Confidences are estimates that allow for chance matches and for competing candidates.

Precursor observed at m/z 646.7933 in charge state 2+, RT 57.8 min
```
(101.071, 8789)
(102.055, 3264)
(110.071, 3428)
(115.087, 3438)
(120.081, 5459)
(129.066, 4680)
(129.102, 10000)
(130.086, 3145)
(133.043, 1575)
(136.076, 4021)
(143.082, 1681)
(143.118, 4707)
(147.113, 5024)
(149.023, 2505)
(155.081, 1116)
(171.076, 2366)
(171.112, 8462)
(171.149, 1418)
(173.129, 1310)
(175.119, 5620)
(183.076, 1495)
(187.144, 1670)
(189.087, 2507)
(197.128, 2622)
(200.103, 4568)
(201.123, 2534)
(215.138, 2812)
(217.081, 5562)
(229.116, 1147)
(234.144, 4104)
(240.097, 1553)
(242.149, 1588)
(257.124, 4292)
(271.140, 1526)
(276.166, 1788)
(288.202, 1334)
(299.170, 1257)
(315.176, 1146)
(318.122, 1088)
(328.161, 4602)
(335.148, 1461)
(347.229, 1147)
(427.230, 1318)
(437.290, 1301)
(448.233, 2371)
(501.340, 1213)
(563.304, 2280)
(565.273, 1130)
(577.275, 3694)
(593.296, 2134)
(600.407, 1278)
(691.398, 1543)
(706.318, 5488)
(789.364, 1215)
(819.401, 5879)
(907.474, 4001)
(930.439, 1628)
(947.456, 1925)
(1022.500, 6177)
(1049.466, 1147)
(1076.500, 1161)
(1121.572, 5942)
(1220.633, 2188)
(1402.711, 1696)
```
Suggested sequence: TDEQLEELC(cam)R
Match probability: 0.99
Formula: C51H85N15O22S; Explained intensity: 27%; Organism: Schistosoma mansoni; Observed mass: 1291.572 Da; Residues the ladder does not order: T1-D2
Annotation:
101.07 imm. Q
102.06 imm. E
133.04 imm. C(cam)
175.12 y1
189.09 a2
217.08 b2
318.12 y2-NH3
335.15 y2
448.23 y3
577.28 y4
706.32 y5
819.40 y6
930.44 y7-NH3
947.46 y7
1076.50 y8

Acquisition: The material is from Schistosoma mansoni. Sample details: material: male head; time: adult, 45 days after mouse infection; sex: male. Protease used: trypsin.